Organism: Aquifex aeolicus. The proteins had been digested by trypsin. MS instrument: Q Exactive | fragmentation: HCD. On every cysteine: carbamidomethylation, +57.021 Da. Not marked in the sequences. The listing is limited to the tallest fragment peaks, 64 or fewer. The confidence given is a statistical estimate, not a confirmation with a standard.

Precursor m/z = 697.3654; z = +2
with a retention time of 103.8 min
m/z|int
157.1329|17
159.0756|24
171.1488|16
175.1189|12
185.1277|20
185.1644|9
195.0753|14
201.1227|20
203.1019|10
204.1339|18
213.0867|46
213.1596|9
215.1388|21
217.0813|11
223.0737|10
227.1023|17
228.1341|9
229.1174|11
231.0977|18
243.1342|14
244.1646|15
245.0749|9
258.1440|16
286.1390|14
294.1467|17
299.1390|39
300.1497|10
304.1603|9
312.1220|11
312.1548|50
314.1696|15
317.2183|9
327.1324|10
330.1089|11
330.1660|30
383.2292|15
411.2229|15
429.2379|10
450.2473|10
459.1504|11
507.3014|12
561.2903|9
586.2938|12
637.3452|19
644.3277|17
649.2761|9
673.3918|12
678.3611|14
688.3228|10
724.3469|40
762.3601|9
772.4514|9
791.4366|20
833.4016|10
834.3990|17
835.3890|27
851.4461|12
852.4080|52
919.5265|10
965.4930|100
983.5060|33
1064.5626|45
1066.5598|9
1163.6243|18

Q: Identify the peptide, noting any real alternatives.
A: ETVVLQYDELGK
Assignment confidence: confident

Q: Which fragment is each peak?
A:
965.49,y8
852.41,y7
312.15,b3-H2O
213.09,b2-H2O
1064.56,y9
724.35,y6
330.17,b3
835.39,y7-NH3
215.14,int(EL-CO)
201.12,int(TV)
1163.62,y10
231.10,b2
204.13,y2
834.40,y7-H2O
411.22,b4-H2O
243.13,int(EL)
217.08,int(DE-CO)
203.10,a2
429.24,b4
561.29,y5
317.22,y3
185.16,int(VL-CO)
213.16,int(VL)
245.07,int(DE)